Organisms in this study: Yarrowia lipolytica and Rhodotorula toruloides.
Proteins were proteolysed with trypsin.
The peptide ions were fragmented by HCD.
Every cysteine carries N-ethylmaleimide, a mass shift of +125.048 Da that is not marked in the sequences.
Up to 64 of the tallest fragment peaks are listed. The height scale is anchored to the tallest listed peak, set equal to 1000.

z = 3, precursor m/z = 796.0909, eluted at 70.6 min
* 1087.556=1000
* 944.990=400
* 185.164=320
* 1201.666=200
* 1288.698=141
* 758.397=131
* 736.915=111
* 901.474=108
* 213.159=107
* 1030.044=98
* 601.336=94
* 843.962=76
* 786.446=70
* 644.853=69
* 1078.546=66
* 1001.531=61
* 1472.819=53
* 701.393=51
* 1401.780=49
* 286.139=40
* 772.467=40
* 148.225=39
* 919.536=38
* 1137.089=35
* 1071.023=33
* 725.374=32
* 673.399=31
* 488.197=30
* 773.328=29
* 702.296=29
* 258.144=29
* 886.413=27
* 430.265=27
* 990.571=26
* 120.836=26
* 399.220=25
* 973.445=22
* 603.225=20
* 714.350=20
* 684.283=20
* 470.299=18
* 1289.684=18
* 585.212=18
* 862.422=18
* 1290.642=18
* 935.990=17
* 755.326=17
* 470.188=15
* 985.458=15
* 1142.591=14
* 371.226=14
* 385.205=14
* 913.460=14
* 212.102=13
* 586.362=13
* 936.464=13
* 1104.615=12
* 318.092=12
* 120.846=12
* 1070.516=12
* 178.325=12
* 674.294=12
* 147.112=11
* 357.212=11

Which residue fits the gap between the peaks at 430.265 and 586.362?
Taking the difference yields 156.097, in agreement with arginine (R), residue mass 156.101.

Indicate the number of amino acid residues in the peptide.
Length: 23 residues.

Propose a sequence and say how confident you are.
LVN(+0.98)GISDDVALSPNAFVSRPSVK - almost certain

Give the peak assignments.
147.11	y(1)+
430.27	y(4)+
586.36	y(5)+
673.40	y(6)+
772.47	y(7)+
919.54	y(8)+
990.57	y(9)+
1104.62	y(10)+
1201.67	y(11)+
601.34	y(11)++
1288.70	y(12)+
644.85	y(12)++
1401.78	y(13)+
701.39	y(13)++
1472.82	y(14)+
736.92	y(14)++
786.45	y(15)++
843.96	y(16)++
901.47	y(17)++
944.99	y(18)++
1001.53	y(19)++
1030.04	y(20)++
1087.56	y(21)++
725.37	y(21)+++
1137.09	y(22)++
758.40	y(22)+++
213.16	b(2)+
385.21	b(4)+
935.99	y(18)-H2O++
1078.55	y(21)-H2O++
185.16	a(2)+
357.21	a(4)+
212.10	internal PN
258.14	internal GIS
286.14	internal N(+0.98)GI
318.09	internal SDD
371.23	internal VALS
399.22	internal DVAL